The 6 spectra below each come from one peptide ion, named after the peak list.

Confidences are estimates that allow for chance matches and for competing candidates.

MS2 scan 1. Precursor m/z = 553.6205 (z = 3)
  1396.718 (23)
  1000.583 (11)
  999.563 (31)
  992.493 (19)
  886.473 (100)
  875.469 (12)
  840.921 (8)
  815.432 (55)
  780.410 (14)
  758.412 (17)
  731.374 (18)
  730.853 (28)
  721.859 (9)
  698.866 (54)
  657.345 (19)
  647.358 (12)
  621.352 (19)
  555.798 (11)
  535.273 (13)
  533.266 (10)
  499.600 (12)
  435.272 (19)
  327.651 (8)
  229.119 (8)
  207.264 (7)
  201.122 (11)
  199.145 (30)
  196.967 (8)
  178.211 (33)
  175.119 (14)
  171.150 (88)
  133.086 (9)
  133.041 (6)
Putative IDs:
* VVM(+15.99)ADQLAGHWFLR (99%)
Matched intensity: 70% | Bonds covered: 9 of 13 | Order taken from the database: A4-Q6, F12-L13
Fragment assignments:
171.150  a2
175.119  y1
199.145  b2
435.272  y3
555.798  y9-NH3²⁺
621.352  y4
657.345  y11²⁺
698.866  y12-CH4SO²⁺
721.859  y12-H2O²⁺
730.853  y12²⁺
758.412  y5
815.432  y6
886.473  y7
999.563  y8
1396.718  y12-CH4SO

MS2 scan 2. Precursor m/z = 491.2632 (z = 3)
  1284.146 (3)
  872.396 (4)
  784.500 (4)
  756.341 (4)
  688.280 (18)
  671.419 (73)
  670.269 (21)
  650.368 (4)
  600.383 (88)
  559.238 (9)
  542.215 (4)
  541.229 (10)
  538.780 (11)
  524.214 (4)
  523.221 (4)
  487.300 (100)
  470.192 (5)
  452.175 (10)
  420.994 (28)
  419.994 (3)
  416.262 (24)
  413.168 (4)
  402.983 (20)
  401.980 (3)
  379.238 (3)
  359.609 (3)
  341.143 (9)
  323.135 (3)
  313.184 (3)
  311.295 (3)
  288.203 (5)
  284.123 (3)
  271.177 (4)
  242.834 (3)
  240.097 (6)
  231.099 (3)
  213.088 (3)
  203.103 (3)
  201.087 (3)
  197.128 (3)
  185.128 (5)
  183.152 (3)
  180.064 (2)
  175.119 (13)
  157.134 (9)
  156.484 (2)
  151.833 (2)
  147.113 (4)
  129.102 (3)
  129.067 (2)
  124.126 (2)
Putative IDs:
* EQTEAEIALAQLR (99%)
Matched intensity: 75% | Bonds covered: 8 of 12 | Order taken from the database: E1-A5
Fragment assignments:
157.134  int. IA-CO
175.119  y1
185.128  int. IA
201.087  int. EA
203.103  int. TE-CO
213.088  int. TE-H2O
231.099  int. TE
240.097  b2-H2O
271.177  y2-NH3
288.203  y2
341.143  b3-H2O
416.262  y3
470.192  b4-H2O
487.300  y4
541.229  b5-H2O
542.215  b5-NH3
559.238  b5
600.383  y5
670.269  b6-H2O
671.419  y6
688.280  b6
784.500  y7
872.396  b8

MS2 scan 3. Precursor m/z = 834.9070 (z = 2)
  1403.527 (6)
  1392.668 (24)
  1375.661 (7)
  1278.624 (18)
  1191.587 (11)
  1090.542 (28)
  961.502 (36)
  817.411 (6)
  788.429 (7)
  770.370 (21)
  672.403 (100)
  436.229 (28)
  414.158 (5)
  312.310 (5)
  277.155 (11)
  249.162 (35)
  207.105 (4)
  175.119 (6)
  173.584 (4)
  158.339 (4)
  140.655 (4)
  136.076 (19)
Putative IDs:
* YINSTESSDPSSIIR (99%)
Matched intensity: 74% | Bonds covered: 7 of 14 | Order taken from the database: Y1-I2, S7-D9, P10-I14
Fragment assignments:
136.076  imm. Y
175.119  y1
249.162  a2
277.155  b2
672.403  y6
961.502  y9
1090.542  y10
1191.587  y11
1278.624  y12
1392.668  y13

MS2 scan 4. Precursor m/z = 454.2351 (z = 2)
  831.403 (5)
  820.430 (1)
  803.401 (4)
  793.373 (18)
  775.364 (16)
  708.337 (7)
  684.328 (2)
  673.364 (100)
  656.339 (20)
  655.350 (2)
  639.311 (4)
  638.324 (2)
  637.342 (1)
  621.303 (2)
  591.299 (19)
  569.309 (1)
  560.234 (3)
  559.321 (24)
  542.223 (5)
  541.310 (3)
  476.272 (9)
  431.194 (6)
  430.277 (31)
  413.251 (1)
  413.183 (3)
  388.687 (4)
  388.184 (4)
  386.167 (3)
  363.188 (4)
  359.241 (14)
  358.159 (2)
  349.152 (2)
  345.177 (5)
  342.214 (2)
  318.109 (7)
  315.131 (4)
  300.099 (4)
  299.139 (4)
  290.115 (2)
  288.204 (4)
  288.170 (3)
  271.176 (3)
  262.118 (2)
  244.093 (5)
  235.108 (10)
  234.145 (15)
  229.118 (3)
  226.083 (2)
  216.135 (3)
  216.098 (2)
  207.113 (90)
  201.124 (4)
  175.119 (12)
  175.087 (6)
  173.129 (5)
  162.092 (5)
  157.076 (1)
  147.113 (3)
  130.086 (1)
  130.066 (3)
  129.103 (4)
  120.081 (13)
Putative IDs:
* SFNEAALR (99%)
Matched intensity: 65% | Bonds covered: 7 of 7 | Order taken from the database: none
Fragment assignments:
120.081  imm. F
175.119  y1
207.113  a2
216.098  int. NE-CO
226.083  int. NE-H2O
235.108  b2
244.093  int. NE
262.118  int. FN
271.176  y2-NH3
288.204  y2
315.131  int. NEA
342.214  y3-NH3
349.152  b3
359.241  y3
386.167  int. NEAA
413.251  y4-NH3
430.277  y4
541.310  y5-H2O
559.321  y5
655.350  y6-H2O
656.339  y6-NH3
673.364  y6
803.401  y7-NH3
820.430  y7

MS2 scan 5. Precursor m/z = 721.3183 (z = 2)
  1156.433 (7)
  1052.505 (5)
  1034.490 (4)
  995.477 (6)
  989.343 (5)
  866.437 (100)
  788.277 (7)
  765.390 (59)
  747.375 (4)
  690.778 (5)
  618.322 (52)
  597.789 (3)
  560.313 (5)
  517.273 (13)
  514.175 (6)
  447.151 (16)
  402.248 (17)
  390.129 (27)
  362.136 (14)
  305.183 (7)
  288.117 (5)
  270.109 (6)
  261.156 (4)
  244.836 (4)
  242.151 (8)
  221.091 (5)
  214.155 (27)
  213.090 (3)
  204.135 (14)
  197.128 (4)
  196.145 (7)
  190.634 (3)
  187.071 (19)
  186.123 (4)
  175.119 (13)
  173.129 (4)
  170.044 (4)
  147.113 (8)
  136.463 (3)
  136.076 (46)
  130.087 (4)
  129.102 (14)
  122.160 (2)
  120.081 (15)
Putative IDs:
* (-17.03)-QDYGETFTDNIR (99%)
Matched intensity: 73% | Bonds covered: 8 of 11 | Order taken from the database: Q1-Y3, N10-I11
Fragment assignments:
120.081  imm. F
136.076  imm. Y
175.119  y1
187.071  int. GE
221.091  int. YG
270.109  int. GET-H2O
288.117  int. GET
362.136  a3
390.129  b3
402.248  y3
447.151  b4
517.273  y4
618.322  y5
747.375  y6-H2O
765.390  y6
866.437  y7
995.477  y8
1034.490  y9-H2O
1052.505  y9

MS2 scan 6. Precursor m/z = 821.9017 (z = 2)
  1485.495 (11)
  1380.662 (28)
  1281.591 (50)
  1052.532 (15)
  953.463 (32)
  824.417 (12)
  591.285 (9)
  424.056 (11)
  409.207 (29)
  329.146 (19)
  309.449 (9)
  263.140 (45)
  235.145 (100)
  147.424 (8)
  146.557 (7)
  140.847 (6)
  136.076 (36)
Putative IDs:
* YVVNDVESQTVFDK (90%)
Matched intensity: 88% | Bonds covered: 6 of 13 | Order taken from the database: Y1-V2, N4-D5, S8-V11, F12-K14
Fragment assignments:
136.076  imm. Y
235.145  a2
263.140  b2
329.146  int. VND
409.207  y3
591.285  b5
824.417  y7
953.463  y8
1052.532  y9
1281.591  y11
1380.662  y12

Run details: The study covers Spodoptera frugiperda and Trichoplusia ni. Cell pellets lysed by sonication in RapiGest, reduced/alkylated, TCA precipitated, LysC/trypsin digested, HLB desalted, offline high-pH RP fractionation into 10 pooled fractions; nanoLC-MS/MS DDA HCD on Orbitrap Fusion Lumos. The peptides result from digestion with trypsin. Charge deconvolution was applied to those fragments whose charge was readable.